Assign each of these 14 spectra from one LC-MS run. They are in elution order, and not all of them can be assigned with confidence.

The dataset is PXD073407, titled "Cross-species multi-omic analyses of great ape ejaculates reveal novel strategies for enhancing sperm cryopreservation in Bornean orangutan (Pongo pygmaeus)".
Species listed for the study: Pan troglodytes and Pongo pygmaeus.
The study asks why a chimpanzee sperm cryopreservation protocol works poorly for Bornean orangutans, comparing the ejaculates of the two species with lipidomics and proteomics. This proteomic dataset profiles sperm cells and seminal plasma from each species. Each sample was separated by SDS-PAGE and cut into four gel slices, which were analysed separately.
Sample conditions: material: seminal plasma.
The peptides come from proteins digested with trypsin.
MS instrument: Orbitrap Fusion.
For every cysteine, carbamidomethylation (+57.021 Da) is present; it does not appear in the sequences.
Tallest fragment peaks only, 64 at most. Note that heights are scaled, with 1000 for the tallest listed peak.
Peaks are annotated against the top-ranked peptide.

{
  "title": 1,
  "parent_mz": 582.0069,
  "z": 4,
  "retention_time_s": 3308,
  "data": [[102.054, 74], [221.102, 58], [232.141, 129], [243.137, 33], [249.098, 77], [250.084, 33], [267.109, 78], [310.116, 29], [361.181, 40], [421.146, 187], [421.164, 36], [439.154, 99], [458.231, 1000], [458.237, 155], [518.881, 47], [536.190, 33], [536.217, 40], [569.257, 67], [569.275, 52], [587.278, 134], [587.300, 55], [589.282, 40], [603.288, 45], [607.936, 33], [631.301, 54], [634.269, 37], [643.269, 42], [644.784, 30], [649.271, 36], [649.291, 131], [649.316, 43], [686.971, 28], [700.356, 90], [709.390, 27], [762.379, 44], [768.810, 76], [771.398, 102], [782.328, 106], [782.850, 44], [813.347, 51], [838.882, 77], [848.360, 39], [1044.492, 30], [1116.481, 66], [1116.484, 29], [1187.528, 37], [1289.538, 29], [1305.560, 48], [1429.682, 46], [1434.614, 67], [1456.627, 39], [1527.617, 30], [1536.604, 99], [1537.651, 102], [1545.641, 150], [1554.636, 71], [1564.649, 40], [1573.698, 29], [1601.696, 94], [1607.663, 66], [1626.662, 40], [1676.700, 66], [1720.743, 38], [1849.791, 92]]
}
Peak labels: y2 +GR at 232.141; y3 +E at 361.181; y4 +P at 458.237; y5 +E at 587.278; y6 +L at 700.356; y7 +A at 771.398; y12 at 1305.560; y13 +E at 1434.614; y14++ +E at 782.328; y15++ +I at 838.882; b2 +EH at 267.109; b4 +GD at 439.154; b5 +P at 536.217; b6 +L at 649.291; b7 +I at 762.379; b14 at 1554.636; b15++ +A at 813.347; y5-H2O at 569.275; y12-NH3++ at 644.784; y14-H2O at 1545.641; b2-H2O at 249.098; b4-H2O at 421.146; b14-H2O at 1536.604; b14-H2O++ at 768.810; b15-H2O at 1607.663; b16-H2O at 1720.743; b17-H2O at 1849.791; a1 at 102.054; int. HGD at 310.116
Best match: EHGDPLIEELNPGDALEPEGR + a calcium ion in place of two protons (+37.947 Da) (site open) (confidence 0.90)
Precursor neutral mass: 2323.998 Da

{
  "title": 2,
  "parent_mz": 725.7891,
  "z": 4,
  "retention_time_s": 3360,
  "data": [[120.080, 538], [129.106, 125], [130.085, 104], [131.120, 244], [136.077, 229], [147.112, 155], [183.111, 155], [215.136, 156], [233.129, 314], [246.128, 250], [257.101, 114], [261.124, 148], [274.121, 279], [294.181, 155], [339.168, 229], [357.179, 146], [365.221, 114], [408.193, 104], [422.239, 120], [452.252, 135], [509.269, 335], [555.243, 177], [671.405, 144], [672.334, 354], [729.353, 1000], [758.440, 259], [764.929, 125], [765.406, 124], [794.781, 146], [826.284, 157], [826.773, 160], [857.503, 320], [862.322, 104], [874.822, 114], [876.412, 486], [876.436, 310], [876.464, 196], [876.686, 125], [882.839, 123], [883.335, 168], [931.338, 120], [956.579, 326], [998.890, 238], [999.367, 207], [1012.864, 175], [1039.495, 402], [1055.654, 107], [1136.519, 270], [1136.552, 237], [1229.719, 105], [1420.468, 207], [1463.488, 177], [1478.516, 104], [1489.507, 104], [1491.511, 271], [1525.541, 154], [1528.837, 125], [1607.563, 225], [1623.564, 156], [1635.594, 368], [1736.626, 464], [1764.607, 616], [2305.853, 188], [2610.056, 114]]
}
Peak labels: nothing assigned
Best match: not identified
Precursor neutral mass: 2899.127 Da

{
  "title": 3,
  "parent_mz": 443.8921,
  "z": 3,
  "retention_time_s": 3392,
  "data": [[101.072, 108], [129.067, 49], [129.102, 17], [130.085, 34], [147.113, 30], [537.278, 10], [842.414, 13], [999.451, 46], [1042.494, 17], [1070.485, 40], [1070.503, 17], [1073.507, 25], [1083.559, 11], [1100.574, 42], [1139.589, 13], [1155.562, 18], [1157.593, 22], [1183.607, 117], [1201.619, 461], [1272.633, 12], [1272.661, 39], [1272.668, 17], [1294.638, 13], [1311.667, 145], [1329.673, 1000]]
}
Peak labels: y1 +K at 147.113; y9 at 1100.574; y10 +T at 1201.619; y11 +A at 1272.661; b2 +GA at 129.067; b9 at 999.451; b10 +A at 1070.485; y1-H2O at 129.102; y1-NH3 at 130.085; y9-NH3 at 1083.559; y10-H2O at 1183.607; a2 at 101.072; a10 at 1042.494; p at 1329.673
Best match: GATYNIIVEALK with a calcium ion in place of two protons (+37.947 Da) (unlocalised) (confidence 0.90)
Precursor neutral mass: 1328.654 Da

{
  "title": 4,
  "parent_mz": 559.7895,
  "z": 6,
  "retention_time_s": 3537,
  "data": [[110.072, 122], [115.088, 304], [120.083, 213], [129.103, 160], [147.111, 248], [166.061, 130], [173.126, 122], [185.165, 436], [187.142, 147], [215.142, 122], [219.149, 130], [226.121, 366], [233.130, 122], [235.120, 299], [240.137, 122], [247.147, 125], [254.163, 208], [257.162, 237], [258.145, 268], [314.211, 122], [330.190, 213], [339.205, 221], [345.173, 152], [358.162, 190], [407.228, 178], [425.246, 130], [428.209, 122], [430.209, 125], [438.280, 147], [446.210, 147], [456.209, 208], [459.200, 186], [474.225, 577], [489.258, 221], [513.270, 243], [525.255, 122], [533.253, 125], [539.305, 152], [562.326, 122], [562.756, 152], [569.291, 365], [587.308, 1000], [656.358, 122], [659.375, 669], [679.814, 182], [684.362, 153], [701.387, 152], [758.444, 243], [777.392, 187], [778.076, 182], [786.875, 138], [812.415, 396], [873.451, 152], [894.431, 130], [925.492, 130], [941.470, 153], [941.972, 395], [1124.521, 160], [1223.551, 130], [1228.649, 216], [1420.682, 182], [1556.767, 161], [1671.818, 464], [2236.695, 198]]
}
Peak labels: y1 +K at 147.111; y5 at 562.326; y6 +P at 659.375; y6++ at 330.190; y7 +V at 758.444; y8++ +D(ca) at 456.209; y10++ +IL at 569.291; y13 +GPE at 1420.682; y17++ at 941.470; y21+++ at 777.392; b3 +KTD at 345.173; b4 +E at 474.225; b5 +L at 587.308; b6 +P at 684.362; b7 +Q at 812.415; b8 +L at 925.492; y1-H2O at 129.103; y2-H2O at 257.162; y2-NH3 at 258.145; a6 at 656.358; int. DEL at 358.162; int. PSTVQ at 513.270; H immonium at 110.072
Best match: KTDELPQLVTLPHPNLHGPEILDVPSTVQK, carrying a calcium ion in place of two protons (+37.947 Da) at an undetermined site (confidence 0.90)
Precursor neutral mass: 3352.693 Da

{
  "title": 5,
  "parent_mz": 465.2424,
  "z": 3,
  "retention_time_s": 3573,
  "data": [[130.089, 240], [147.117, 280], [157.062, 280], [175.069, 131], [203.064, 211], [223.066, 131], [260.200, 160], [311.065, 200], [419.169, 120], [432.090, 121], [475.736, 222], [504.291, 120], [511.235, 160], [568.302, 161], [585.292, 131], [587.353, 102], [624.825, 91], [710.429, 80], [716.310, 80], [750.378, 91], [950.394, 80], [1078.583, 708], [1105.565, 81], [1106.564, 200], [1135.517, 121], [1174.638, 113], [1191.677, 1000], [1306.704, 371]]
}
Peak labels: y1 +K at 147.117; y2 +L at 260.200; y10 at 1078.583; y11 +L at 1191.677; y12 +D at 1306.704; y1-NH3 at 130.089; y11-NH3 at 1174.638
Best match: SDLAVPSELALLK plus a calcium ion in place of two protons (+37.947 Da), site not determined (confidence 0.35) / none of these (confidence 0.65)
Precursor neutral mass: 1392.705 Da

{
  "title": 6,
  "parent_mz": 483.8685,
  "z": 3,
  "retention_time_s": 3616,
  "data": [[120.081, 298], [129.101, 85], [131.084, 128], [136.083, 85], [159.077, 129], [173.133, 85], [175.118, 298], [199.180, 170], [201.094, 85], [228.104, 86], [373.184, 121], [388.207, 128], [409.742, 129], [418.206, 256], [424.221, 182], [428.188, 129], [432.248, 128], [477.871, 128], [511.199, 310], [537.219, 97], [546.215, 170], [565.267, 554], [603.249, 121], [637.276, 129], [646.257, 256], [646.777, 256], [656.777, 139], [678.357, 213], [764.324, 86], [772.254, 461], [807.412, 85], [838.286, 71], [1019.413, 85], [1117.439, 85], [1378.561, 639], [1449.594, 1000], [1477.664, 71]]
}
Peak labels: y1 +R at 175.118; y3 +QD at 418.206; y4 +F at 565.267; y5 +L at 678.357; y6 +E at 807.412; y8++ +MD(ca) at 546.215; y10++ +SI at 646.257; y11 +S at 1378.561; b2 +AS at 159.077; b7 at 772.254; y3-NH3++ at 201.094; y10-H2O++ at 637.276; a2 at 131.084; p-H2O+++ at 477.871; p at 1449.594; F immonium at 120.081
Best match: ASSIMDELFQDR, carrying a calcium ion in place of two protons (+37.947 Da) at an undetermined site (confidence 0.90)
Precursor neutral mass: 1448.584 Da

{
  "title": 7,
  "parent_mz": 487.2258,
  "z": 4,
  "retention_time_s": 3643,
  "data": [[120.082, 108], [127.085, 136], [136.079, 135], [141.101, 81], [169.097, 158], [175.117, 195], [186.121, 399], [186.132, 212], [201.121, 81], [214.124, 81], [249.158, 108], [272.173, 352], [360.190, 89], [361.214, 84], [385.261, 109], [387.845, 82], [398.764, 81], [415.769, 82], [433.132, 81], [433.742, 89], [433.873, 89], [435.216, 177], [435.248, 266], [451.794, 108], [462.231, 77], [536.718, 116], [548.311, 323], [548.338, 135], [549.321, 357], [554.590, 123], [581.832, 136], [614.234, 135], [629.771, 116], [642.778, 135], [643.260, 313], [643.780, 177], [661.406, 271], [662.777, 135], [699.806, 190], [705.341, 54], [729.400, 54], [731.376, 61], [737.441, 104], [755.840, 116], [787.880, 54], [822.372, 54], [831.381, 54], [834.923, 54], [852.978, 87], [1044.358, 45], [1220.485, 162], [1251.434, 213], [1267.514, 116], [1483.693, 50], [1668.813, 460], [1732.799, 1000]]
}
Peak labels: y1 +R at 175.117; y2 +P at 272.173; y4 +LY at 548.311; y5 +I at 661.406; y13++ at 787.880; y14++ +S at 831.381; y15 +A at 1732.799; y14-H2O++ at 822.372; b12-H2O at 1267.514; a2 at 186.121; Y immonium at 136.079
Best match: NVASGEM(ox)NSVLEILYPR with a potassium ion in place of a proton (+37.956 Da) (unlocalised) (confidence 0.40) / none of these (confidence 0.60)
Precursor neutral mass: 1944.874 Da

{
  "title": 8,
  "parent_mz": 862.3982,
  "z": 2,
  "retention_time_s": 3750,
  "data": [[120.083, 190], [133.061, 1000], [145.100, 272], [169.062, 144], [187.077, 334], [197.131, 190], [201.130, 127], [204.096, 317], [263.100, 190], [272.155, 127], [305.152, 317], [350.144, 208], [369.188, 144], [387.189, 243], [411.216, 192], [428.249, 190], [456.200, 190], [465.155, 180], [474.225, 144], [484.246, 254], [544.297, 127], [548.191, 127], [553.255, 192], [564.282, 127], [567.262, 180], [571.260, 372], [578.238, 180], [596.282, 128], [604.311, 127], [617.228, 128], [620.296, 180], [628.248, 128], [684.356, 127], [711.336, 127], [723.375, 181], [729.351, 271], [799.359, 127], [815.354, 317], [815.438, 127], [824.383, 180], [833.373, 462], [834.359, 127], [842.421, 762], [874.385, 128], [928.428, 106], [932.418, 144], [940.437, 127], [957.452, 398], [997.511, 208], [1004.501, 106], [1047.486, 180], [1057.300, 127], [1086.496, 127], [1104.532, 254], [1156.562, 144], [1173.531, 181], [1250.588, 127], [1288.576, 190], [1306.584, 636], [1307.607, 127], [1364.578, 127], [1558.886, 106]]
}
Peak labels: y1 +N at 133.061; y2 +A at 204.096; y3 +T at 305.152; y6 +SDI at 620.296; y12 at 1250.588; b3 +TGL at 272.155; b4 +D at 387.189; b5 +S at 474.225; b8 +PTG at 729.351; b9 +I at 842.421; b10 +D at 957.452; b11 +F at 1104.532; b13 +SD at 1306.584; b5-H2O at 456.200; b6-H2O at 553.255; b8-H2O at 711.336; b11-H2O at 1086.496; b12-H2O at 1173.531; b13-H2O at 1288.576; F immonium at 120.083
Best match: TGLDSPTGIDFSDITAN (confidence 0.99)
Theoretical neutral mass: 1722.7948 Da | Matched intensity: 45% | Precursor neutral mass: 1722.782 Da | Peptide ends: one end was not made by the enzyme

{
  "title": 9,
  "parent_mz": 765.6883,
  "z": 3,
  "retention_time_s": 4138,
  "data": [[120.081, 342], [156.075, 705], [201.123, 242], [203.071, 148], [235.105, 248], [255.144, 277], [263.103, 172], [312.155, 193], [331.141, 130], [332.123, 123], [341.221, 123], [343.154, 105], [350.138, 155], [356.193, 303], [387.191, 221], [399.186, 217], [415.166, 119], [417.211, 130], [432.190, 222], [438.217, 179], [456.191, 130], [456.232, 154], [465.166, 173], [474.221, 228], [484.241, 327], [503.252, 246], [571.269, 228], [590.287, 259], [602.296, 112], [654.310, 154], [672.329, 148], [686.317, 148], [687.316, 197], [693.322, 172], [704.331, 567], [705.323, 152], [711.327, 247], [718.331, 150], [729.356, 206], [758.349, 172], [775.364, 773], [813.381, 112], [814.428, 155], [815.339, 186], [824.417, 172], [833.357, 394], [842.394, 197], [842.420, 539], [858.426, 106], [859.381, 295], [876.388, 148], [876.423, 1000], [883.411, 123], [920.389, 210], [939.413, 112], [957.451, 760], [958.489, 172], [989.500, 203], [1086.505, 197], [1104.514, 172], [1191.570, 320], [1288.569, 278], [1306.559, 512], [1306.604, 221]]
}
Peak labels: y1 +H at 156.075; y2 +V at 255.144; y3 +T at 356.193; y4 +F at 503.252; y5 +S at 590.287; y6 +N at 704.331; y7 +A at 775.364; y8 +T at 876.423; y9 +I at 989.500; b4 at 387.191; b5 +S at 474.221; b6 +P at 571.269; b7 +T at 672.329; b9 +GI at 842.420; b10 +D at 957.451; b11 +F at 1104.514; b12 +S at 1191.570; b13 +D at 1306.559; y6-H2O at 686.317; y6-NH3 at 687.316; y7-NH3 at 758.349; y8-H2O at 858.426; y8-NH3 at 859.381; y13-H2O++ at 718.331; b7-H2O at 654.310; b8-H2O at 711.327; b9-H2O at 824.417; b11-H2O at 1086.505; b13-H2O at 1288.569; a9 at 814.428; int. TV at 201.123; int. FS at 235.105; int. DF at 263.103; int. PTGID at 484.241; F immonium at 120.081
Best match: TGLDSPTGIDFSDITANSFTVH (confidence 0.99)
Theoretical neutral mass: 2294.0703 Da | Matched intensity: 70% | Precursor neutral mass: 2294.043 Da | Peptide ends: one end was not made by the enzyme

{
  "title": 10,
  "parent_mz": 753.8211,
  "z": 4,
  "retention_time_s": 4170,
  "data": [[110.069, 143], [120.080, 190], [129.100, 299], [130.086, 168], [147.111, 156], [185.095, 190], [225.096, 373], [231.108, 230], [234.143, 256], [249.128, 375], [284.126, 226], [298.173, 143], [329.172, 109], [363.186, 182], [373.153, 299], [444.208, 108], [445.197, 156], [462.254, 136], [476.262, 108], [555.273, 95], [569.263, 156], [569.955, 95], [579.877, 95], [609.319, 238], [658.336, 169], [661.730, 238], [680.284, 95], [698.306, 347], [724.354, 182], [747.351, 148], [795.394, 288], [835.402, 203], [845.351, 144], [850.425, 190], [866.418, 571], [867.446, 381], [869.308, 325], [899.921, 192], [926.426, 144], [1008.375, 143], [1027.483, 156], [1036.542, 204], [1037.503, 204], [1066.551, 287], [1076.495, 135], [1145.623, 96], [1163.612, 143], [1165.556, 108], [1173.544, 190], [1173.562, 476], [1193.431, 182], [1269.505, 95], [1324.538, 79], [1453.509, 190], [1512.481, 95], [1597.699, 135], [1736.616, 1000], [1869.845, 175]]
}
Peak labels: y1 +K at 147.111; y2 +S at 234.143; y3 +E at 363.186; y4 +V at 462.254; y5 +F at 609.319; y6 +D at 724.354; y7 +A at 795.394; y8 +A at 866.418; y10 +SL at 1066.551; y11 +P at 1163.612; b2 +SH at 225.096; b6 at 698.306; b10 at 1193.431; b11++ +E at 661.730; b12 +M at 1453.509; b15 +PAD at 1736.616; y1-NH3 at 130.086; b6-H2O at 680.284; b18-H2O++ at 1008.375; int. LPS at 298.173; int. PSLAAD at 555.273; H immonium at 110.069; F immonium at 120.080
Best match: SHCIAEVENDEMPADLPSLAADFVESK with a calcium ion in place of two protons (+37.947 Da); the site is not settled (confidence 0.45) / SHCLAEVENDEMPADLPSLAADFVESK, carrying a calcium ion in place of two protons (+37.947 Da) at an undetermined site (confidence 0.45)
Precursor neutral mass: 3011.255 Da

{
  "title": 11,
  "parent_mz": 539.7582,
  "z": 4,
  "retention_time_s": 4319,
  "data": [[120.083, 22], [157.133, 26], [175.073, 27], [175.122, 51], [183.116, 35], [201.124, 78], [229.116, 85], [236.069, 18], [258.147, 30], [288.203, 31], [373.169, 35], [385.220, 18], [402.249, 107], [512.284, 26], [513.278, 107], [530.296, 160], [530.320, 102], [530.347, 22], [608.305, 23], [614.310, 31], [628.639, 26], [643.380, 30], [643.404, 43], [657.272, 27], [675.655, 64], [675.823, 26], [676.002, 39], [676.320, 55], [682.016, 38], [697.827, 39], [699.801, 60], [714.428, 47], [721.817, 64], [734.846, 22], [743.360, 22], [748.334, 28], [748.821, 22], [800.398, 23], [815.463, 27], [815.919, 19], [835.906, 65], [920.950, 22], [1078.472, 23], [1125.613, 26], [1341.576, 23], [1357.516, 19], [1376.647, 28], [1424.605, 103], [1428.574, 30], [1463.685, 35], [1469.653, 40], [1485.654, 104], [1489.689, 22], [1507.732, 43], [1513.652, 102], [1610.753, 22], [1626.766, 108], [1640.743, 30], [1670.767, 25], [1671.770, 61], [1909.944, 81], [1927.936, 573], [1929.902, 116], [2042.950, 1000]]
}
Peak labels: nothing assigned
Best match: no peptide assigned
Precursor neutral mass: 2155.004 Da

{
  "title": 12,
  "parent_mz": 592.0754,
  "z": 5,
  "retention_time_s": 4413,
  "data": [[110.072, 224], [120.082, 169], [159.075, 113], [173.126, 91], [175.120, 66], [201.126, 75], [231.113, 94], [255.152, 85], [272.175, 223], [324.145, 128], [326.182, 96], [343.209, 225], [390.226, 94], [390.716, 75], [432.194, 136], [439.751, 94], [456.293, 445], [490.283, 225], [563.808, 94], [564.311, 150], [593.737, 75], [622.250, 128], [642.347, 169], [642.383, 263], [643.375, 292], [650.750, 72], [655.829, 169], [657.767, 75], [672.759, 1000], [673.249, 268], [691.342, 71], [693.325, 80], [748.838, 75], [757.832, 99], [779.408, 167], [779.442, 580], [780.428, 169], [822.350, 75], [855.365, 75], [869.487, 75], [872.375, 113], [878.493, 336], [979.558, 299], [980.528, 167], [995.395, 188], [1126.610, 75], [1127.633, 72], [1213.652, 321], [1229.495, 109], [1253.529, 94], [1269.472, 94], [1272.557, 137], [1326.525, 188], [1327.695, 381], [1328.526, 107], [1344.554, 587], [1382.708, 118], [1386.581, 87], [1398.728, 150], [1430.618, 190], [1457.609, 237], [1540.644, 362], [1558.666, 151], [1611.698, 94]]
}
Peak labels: y1 +R at 175.120; y2 +P at 272.175; y3 +A at 343.209; y4 +I at 456.293; y5 +W at 642.383; y6 +H at 779.442; y6++ at 390.226; y7 +V at 878.493; y7++ at 439.751; y8 +T at 979.558; y8++ at 490.283; y9 +F at 1126.610; y9++ at 563.808; y10 +S at 1213.652; y11 +N at 1327.695; y12 +A at 1398.728; b2 +TG at 159.075; b10 at 995.395; b12 +FS at 1229.495; b14 +DI at 1457.609; b15 +T at 1558.666; y3-NH3 at 326.182; y11-NH3++ at 655.829; y12-NH3++ at 691.342; b13-H2O at 1326.525; b15-H2O at 1540.644; b16-H2O at 1611.698; int. HW at 324.145; H immonium at 110.072; F immonium at 120.082
Best match: TGLDSPTGIDFSDITANSFTVHWIAPR + a calcium ion in place of two protons (+37.947 Da) (site open) (confidence 0.90)
Precursor neutral mass: 2955.341 Da

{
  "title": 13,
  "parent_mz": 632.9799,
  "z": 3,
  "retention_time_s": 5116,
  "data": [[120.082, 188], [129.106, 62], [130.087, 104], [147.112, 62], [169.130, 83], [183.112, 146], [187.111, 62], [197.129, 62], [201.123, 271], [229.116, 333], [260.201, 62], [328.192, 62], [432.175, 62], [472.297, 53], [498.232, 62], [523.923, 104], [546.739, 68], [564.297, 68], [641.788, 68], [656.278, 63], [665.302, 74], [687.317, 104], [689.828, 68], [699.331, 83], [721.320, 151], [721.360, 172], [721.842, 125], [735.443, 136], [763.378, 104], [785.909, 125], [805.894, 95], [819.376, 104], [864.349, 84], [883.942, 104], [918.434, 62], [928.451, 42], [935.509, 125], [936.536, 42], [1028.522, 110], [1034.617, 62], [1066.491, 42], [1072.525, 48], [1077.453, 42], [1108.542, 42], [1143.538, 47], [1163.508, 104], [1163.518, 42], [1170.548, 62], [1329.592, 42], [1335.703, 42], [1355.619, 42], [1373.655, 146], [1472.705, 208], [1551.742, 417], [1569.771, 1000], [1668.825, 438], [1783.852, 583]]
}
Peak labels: y1 +K at 147.112; y2 +L at 260.201; y6 at 735.443; y8 +EA at 935.509; y11 +WD(ca)V at 1373.655; y11++ at 687.317; y12 +V at 1472.705; y13 +P at 1569.771; y13+++ at 523.923; y14 +V at 1668.825; y15 +D at 1783.852; b2 +LD at 229.116; b3 +V at 328.192; y1-NH3 at 130.087; y10-NH3 at 1170.548; y11-H2O at 1355.619; y13-H2O at 1551.742; a2 at 201.123; int. VP at 197.129; F immonium at 120.082
Best match: LDVPVWDVEATLNFLK plus a calcium ion in place of two protons (+37.947 Da), site not determined (confidence 0.90)
Precursor neutral mass: 1895.918 Da

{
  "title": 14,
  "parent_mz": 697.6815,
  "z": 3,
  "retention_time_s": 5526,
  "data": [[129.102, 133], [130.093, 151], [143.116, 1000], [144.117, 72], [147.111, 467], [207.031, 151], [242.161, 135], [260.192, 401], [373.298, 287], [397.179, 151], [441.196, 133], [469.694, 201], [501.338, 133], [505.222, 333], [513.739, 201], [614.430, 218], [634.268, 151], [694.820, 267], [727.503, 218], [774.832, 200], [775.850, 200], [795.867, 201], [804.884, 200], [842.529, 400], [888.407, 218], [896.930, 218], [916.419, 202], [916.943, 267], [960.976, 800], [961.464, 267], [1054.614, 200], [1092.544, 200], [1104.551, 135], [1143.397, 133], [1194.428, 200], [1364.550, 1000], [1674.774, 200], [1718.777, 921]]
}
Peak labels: y1 +K at 147.111; y2 +L at 260.192; y4 +QL at 501.338; y5 +L at 614.430; y6 +I at 727.503; y7 +D at 842.529; y9 +PD at 1054.614; y16++ at 960.976; b12 at 1364.550; b15 +ILQ at 1718.777; y1-H2O at 129.102; a2 at 143.116; int. PDDI at 441.196
Best match: AVCDNLLNVPDDILQLLK plus a calcium ion in place of two protons (+37.947 Da), site not determined (confidence 0.90)
Precursor neutral mass: 2090.023 Da